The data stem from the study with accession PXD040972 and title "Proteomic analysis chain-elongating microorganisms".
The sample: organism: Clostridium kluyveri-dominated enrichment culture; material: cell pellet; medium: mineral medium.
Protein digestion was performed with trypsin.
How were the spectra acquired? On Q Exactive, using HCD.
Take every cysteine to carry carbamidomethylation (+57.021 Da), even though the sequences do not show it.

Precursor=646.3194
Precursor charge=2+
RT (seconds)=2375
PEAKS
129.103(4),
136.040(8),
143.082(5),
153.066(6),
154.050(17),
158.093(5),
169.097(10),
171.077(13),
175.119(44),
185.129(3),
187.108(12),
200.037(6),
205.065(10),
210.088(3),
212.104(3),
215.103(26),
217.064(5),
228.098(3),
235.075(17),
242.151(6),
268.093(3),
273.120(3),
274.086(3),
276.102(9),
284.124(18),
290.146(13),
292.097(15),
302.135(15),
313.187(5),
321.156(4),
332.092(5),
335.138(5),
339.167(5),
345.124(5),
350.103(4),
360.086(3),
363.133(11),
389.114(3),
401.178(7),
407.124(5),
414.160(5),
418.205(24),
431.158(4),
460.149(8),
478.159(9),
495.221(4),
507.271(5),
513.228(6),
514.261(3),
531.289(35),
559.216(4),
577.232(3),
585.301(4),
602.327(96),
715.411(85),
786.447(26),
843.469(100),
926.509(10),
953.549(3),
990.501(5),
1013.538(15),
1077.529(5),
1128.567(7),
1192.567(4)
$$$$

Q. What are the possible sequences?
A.
  VDSM[Oxidation]GAIALQDR 99%

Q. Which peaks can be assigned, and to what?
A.
175.12  y1
290.15  y2
418.21  y3
531.29  y4
602.33  y5
715.41  y6
786.45  y7
843.47  y8
990.50  y9
1077.53  y10
1192.57  y11
215.10  b2
302.14  b3
577.23  b6
158.09  y1-NH3
273.12  y2-NH3
401.18  y3-NH3
514.26  y4-NH3
585.30  y5-NH3
926.51  y9-CH4SO
1013.54  y10-CH4SO
1128.57  y11-CH4SO
284.12  b3-H2O
431.16  b4-H2O
513.23  b6-CH4SO
559.22  b6-H2O
187.11  a2
185.13  int. AI
205.07  int. M[Oxidation]G
217.06  int. SM[Oxidation]-H2O
235.08  int. SM[Oxidation]
242.15  int. LQ
274.09  int. SM[Oxidation]G-H2O
276.10  int. M[Oxidation]GA
292.10  int. SM[Oxidation]G
313.19  int. ALQ
332.09  int. DSM[Oxidation]-H2O
350.10  int. DSM[Oxidation]
363.13  int. SM[Oxidation]GA
407.12  int. DSM[Oxidation]G